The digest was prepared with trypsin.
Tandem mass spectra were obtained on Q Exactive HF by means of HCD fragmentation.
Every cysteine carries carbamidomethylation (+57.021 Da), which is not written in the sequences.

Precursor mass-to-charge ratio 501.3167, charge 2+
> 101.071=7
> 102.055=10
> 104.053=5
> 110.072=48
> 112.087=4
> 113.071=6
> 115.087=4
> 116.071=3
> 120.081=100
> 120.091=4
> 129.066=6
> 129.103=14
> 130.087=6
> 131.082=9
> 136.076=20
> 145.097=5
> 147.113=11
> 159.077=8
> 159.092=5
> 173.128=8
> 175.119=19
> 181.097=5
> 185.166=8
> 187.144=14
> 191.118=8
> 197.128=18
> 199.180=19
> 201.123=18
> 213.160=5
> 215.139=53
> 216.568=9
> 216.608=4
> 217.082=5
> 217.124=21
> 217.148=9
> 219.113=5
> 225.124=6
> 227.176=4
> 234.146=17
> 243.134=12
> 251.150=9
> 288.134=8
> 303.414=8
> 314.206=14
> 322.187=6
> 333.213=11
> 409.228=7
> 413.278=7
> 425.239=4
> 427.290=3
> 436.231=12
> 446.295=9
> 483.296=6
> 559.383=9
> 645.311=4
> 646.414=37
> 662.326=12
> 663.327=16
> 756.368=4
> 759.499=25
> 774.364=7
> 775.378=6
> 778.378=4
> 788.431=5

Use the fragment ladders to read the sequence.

The uncharged mass of the precursor at m/z 501.3167 (2+) is 1000.619 Da.

y ions in order from the C-terminus, measured from water plus a proton (19.018):
y1 147.113: +128.095 = K
y2 234.146: +87.033 = S
y3 333.213: +99.067 = V
y4 446.295: +113.082 = L/I
y5 559.383: +113.088 = L/I
y6 646.414: +87.031 = S
y7 759.499: +113.085 = L/I
Interval from the last y ion to the full peptide (MH+): 242.13 = a gap, perhaps E + L/I, or K + N

That gives [242.13]LSLLVSK; these steps do not settle the rest. Leu and Ile weigh the same, so both are written L.

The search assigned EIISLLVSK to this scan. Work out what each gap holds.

- EI: calculated 242.127, observed 242.13
The whole peptide comes to 1000.617 Da, against 1000.619 measured.

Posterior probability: 99%
Assigned peaks: {"a1": 102.055, "y1-18": 129.103, "y1-17": 130.087, "y1": 147.113, "a2": 215.139, "b2-18": 225.124, "y2": 234.146, "b2": 243.134, "int IIS": 314.206, "y3": 333.213, "int SLLV": 413.278, "b4-18": 425.239, "int IISL": 427.290, "y4": 446.295, "y5": 559.383, "y6": 646.414, "y7": 759.499}